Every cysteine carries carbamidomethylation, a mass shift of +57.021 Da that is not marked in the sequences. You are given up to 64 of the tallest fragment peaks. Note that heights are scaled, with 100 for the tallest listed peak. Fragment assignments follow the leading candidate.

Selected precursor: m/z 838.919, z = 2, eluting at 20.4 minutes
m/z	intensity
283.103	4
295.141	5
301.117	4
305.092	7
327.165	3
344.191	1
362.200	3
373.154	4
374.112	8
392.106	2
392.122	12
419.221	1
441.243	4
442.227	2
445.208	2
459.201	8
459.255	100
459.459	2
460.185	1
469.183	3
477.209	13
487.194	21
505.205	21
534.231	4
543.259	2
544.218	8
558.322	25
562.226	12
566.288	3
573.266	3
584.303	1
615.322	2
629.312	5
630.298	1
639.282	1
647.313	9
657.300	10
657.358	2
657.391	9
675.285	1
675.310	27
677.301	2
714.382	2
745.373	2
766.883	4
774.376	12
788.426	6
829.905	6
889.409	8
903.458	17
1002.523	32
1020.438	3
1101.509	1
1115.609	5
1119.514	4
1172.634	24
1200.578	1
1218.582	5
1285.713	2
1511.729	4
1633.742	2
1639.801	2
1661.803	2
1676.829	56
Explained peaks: 362.20 (y3) | 459.26 (y4) | 558.32 (y5) | 657.39 (y6) | 788.43 (y7) | 903.46 (y8) | 1002.52 (y9) | 1115.61 (y10) | 1172.63 (y11) | 1285.71 (y12) | 305.09 (b3) | 392.12 (b4) | 505.21 (b5) | 562.23 (b6) | 675.31 (b7) | 774.38 (b8) | 889.41 (b9) | 1020.44 (b10) | 1119.51 (b11) | 1218.58 (b12) | 344.19 (y3-18) | 441.24 (y4-18) | 442.23 (y4-17) | 374.11 (b4-18) | 487.19 (b5-18) | 544.22 (b6-18) | 657.30 (b7-18) | 1101.51 (b11-18) | 1200.58 (b12-18) | 477.21 (a5) | 534.23 (a6) | 647.31 (a7) | 829.91 (precursor-18^2+) | 1676.83 (precursor) | 445.21 (internal VDMV)
Sequence: SGCSIGIVDMVVPSQK
Confidence: confident, 99%
Other candidates: none found
Modified residues: only the fixed ones
Elemental formula: C70H121N19O24S2
Matched intensity: 86%
Backbone bonds with an ion: 11 of 15
From protein: DNA-directed RNA polymerase subunit beta' (rpoC, B2UQY1)
Organism: Akkermansia muciniphila
Order taken from the database: S1-C3, S14-K16

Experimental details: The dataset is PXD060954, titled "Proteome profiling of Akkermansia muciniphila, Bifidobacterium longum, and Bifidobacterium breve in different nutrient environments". The specimen is from Akkermansia muciniphila ATCC BAA-835. The sample: strain: ATCC BAA-835; treatment: monoculture; medium: BHI base medium; material: cell pellet; time: 24 h. Digested with trypsin. Spectra from timsTOF Pro.